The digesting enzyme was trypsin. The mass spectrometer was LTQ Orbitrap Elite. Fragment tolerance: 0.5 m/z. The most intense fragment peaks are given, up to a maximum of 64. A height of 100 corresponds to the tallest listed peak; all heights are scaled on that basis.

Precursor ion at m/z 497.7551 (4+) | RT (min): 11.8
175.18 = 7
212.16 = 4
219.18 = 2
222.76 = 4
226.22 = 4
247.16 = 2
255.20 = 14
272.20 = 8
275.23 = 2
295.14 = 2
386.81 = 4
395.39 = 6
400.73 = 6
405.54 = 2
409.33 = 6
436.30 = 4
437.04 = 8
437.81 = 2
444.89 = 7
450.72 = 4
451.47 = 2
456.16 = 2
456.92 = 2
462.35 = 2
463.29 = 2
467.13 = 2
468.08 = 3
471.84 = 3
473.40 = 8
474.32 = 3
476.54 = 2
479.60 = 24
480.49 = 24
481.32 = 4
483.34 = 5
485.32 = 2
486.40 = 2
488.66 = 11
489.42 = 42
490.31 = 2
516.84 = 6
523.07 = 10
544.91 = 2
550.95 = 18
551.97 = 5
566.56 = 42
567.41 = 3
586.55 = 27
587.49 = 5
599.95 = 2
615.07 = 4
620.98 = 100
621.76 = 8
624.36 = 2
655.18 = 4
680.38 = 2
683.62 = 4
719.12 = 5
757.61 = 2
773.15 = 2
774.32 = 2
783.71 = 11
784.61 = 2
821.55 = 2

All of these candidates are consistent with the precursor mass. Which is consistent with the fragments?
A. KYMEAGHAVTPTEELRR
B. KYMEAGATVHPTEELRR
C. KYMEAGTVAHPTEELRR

Select A (KYMEAGHAVTPTEELRR). Ion types: b and y; matched: 23 for A, 20 for B and 20 for C.

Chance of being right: 99%
Peak labels:
m/z 175.18: y1
m/z 550.95: y9(2+)
m/z 586.55: y10(2+)
m/z 719.12: y13(2+)
m/z 479.60: y13(3+)
m/z 783.71: y14(2+)
m/z 523.07: y14(3+)
m/z 566.56: y15(3+)
m/z 620.98: y16(3+)
m/z 444.89: b8(2+)